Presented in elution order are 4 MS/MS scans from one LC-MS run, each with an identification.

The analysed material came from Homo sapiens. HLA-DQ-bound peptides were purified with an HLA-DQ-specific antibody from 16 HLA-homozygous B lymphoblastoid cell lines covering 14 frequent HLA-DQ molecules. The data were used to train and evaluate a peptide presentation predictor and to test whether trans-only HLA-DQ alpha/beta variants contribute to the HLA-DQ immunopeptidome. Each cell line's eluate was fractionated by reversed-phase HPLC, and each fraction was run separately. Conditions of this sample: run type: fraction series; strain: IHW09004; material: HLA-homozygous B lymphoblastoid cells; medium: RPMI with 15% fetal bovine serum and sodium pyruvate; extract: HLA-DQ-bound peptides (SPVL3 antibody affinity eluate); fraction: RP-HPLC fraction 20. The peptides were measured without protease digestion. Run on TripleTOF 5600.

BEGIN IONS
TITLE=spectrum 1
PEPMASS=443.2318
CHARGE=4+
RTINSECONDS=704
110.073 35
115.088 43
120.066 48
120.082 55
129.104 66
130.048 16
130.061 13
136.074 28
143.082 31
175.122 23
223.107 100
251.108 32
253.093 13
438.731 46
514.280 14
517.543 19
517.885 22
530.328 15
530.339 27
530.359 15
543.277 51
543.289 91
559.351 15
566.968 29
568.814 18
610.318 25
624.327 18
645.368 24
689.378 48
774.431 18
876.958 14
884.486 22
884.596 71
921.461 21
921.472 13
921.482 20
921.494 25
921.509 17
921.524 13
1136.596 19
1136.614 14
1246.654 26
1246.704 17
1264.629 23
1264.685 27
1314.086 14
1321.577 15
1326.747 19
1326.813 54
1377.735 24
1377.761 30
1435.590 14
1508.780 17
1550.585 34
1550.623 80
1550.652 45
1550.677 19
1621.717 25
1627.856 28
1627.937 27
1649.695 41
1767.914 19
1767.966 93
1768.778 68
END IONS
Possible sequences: {"AASYIQSKFEDLNKR": "99%"}
Modified residues: none | Chemical formula: C78H124N22O25 | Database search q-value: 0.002 | Stretches of unproven order: S7-K8, F9-E10, L12-K14
Assigned peaks:
a2	115.088
immonium F	120.082
immonium Y	136.074
b2	143.082
y1	175.122
precursor-H2O^4	438.731
y12^3	514.280
y4	530.339
y13^3	543.289
y14^3	566.968
y9^2	568.814
y10-NH3^2	624.327
y5	645.368
y11^2	689.378
y7	921.482
y9	1136.614
y10-H2O	1246.654
y10	1264.685
y11	1377.761
y13	1627.856

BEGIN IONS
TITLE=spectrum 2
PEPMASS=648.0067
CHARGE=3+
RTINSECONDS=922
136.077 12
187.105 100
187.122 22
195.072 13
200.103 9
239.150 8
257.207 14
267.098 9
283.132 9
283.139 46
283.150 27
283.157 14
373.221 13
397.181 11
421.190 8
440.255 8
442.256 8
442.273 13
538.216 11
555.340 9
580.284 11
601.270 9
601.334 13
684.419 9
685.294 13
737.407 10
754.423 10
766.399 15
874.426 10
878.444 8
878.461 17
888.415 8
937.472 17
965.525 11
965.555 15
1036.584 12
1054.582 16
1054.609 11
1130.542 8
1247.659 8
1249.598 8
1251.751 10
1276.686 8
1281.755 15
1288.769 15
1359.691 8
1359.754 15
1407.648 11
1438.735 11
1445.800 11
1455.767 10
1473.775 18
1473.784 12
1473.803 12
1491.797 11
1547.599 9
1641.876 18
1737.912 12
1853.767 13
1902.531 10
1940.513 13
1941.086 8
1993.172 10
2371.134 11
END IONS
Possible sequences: {"VDKVIQAQTAFSANPANPA": "90%"}
Modified residues: none | Chemical formula: C85H136N24O28 | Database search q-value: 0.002 | Stretches of unproven order: V1-V4, Q6-A10, S12-N14, P15-A16, P18-A19
Assigned peaks:
y2	187.105
y3-H2O	283.139
internal-NPAN	397.181
b4	442.273
b5	555.340
b11^2	601.334
b7-NH3	737.407
b17^2	878.461
y9	888.415
b9-H2O	965.555
b10-H2O	1036.584
b10	1054.582
b14-H2O	1455.767
b14	1473.775
b16	1641.876
b17-H2O	1737.912

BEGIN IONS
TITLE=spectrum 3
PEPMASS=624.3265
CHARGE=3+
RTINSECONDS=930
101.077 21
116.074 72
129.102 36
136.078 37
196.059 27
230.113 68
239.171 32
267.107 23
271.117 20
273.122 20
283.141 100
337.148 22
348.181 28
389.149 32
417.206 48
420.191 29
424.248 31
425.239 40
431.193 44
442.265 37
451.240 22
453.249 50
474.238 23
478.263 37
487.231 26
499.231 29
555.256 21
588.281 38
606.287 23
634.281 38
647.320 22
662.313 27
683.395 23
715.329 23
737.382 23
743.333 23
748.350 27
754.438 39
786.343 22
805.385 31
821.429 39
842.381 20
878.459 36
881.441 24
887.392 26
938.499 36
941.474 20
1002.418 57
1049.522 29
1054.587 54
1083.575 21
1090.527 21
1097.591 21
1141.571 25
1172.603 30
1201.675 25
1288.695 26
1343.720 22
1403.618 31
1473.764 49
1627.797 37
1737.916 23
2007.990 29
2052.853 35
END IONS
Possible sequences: {"VDKVIQAQTAFSANPANP": "99%"}
Modified residues: none | Chemical formula: C82H131N23O27 | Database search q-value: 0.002 | Stretches of unproven order: V1-V4, I5-Q6, Q8-A10, A13-N14, P15-A16
Assigned peaks:
y2	230.113
y3-H2O	283.141
b4-H2O	424.248
b4-NH3	425.239
b4	442.265
b6	683.395
b14^2	737.382
b7	754.438
b16^2	821.429
b17^2	878.459
b10	1054.587
b11	1201.675
b12	1288.695
b14	1473.764
b17-H2O	1737.916

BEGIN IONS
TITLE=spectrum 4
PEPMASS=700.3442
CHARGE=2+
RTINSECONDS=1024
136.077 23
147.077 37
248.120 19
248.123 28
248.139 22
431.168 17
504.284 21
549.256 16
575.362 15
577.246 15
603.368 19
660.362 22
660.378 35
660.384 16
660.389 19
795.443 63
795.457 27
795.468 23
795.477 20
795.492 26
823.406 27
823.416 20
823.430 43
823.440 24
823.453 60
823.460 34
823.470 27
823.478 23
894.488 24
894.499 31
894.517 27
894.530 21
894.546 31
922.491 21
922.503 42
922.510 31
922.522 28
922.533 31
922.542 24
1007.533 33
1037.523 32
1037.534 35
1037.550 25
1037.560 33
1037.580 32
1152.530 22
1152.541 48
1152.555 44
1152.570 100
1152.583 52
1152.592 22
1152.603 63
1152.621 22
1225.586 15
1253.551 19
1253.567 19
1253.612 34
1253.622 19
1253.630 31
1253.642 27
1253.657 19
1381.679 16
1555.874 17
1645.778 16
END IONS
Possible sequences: {"RFISVGYVDDTQ": "99%"}
Modified residues: none | Chemical formula: C62H94N16O21 | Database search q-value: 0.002 | Stretches of unproven order: R1-S4
Assigned peaks:
immonium Y	136.077
y1	147.077
y2	248.123
b4	504.284
a5	575.362
y5	577.246
b5	603.368
b6	660.384
a7	795.443
b7	823.440
a8	894.517
b8	922.510
b9	1037.534
b10	1152.570
y11-H2O	1225.586
b11	1253.612